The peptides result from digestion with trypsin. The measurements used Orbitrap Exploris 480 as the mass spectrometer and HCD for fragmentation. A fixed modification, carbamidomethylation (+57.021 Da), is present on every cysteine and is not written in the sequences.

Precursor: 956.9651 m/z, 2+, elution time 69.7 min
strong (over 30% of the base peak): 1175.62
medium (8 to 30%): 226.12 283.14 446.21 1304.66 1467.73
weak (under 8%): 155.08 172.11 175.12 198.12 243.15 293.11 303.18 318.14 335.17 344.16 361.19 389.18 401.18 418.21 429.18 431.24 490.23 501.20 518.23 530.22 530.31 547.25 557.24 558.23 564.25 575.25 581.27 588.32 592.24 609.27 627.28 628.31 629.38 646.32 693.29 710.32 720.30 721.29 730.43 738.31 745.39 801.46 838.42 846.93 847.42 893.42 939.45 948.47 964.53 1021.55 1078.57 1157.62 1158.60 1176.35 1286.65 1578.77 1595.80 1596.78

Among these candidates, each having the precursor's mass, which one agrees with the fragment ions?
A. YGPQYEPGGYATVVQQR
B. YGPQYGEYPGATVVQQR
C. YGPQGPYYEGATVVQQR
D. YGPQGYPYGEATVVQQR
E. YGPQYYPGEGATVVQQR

Candidate A. For the b and y ions, the match counts are 20 for A, 14 for B, 12 for C, 12 for D and 14 for E.

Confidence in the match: firm, 99%
Fragment matches:
  155.08 internal GP
  175.12 y1
  198.12 internal PQ-CO
  226.12 internal PQ
  283.14 internal GPQ
  293.11 internal YE
  303.18 y2
  318.14 b3
  389.18 internal PQY
  418.21 a4
  429.18 b4-NH3
  431.24 y3
  446.21 b4
  518.23 internal PQYE
  530.31 y4
  547.25 internal PGGYAT
  581.27 a5
  588.32 y11^2+
  592.24 b5-NH3
  609.27 b5
  629.38 y5
  710.32 a6
  720.30 b6-H2O
  721.29 b6-NH3
  730.43 y6
  738.31 b6
  801.46 y7
  838.42 y15-NH3^2+
  846.93 y15^2+
  847.42 y15^2+ isotope
  964.53 y8
  1021.55 y9
  1078.57 y10
  1157.62 y11-H2O
  1158.60 y11-NH3
  1175.62 y11
  1286.65 y12-H2O
  1304.66 y12
  1467.73 y13
  1578.77 y14-NH3
  1595.80 y14